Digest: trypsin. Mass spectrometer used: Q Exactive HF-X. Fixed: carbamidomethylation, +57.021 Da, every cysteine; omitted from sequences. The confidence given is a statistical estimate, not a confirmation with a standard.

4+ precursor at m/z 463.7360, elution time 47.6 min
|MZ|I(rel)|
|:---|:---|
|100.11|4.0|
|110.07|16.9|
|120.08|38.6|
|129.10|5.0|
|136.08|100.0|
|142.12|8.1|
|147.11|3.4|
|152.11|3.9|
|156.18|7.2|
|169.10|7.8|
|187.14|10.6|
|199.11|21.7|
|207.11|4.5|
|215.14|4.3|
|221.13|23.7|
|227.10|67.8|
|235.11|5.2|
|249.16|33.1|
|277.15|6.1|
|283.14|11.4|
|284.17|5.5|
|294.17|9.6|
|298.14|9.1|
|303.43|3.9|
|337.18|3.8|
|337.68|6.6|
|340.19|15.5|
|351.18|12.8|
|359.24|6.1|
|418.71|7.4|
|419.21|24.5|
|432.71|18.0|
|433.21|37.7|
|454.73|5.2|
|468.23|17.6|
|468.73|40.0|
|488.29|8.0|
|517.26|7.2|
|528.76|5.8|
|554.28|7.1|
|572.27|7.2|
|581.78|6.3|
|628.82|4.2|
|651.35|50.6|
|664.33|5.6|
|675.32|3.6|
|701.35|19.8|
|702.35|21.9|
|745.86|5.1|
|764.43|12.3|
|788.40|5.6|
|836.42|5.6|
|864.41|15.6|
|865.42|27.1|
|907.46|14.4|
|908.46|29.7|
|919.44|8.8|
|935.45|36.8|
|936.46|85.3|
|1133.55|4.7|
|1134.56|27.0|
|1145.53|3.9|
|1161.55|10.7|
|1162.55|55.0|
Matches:
1. LTFYALSHMINNYHK (0.99)
PTMs: none; Calculated mass: 1850.9138 Da; Error: +0.6 ppm; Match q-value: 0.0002; Stretches of unproven order: L1-T2, N11-Y13
Fragment matches: [(110.07, "imm H"), (120.08, "imm F"), (129.10, "y1-H2O"), (136.08, "imm Y"), (147.11, "y1"), (187.14, "a2"), (215.14, "b2"), (284.17, "y2"), (528.76, "y8²⁺"), (572.27, "y9²⁺"), (628.82, "y10²⁺"), (664.33, "y11²⁺"), (675.32, "y5"), (745.86, "y12²⁺"), (788.40, "y6"), (919.44, "y7")]